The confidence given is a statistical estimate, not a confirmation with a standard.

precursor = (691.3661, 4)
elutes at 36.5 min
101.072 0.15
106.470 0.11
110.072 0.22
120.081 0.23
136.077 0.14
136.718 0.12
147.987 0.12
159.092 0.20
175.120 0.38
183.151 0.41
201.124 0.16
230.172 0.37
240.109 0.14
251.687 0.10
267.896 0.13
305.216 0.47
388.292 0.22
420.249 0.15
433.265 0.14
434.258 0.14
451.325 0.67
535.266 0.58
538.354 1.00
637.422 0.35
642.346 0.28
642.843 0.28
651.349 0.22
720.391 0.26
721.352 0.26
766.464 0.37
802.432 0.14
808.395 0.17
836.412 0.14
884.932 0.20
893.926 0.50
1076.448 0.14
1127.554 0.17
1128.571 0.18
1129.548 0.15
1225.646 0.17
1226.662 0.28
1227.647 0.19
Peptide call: (tmtpro)-DDWSGSDGK(tmtpro)DDPIEVSK(tmtpro) (high)
Modifications: a TMTpro tag on the N-terminus, a TMTpro tag on K9 and a TMTpro tag on K17 | Molecular formula: C101[13C]21H191N23[15N]6O42 | Monoisotopic mass: 2761.4228 Da | Precursor error: +4.5 ppm | Bonds covered: 9 of 16 | Protein: Nuclear pore complex protein Nup133 (Nup133, Q8R0G9) | Residues: 1080-1096 | Measured neutral mass: 2761.435 Da | Order not fixed by the main ion series: S4-D10, P12-I13
Identified fragments:
mz,ion
538.354,y2
451.325,y1
535.266,b2
893.926,b11++
305.216,intact tag
766.464,y4
637.422,y3
721.352,b3
720.391,internal DGK(tmtpro)D
159.092,immonium W
884.932,b11-H2O++
420.249,b1
836.412,b10++

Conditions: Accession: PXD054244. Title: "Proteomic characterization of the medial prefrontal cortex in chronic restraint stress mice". organism=Mus musculus. Sample details: material: medial prefrontal cortex. The protein sample was treated with trypsin for digestion. The mass spectrometer was Orbitrap Fusion Lumos.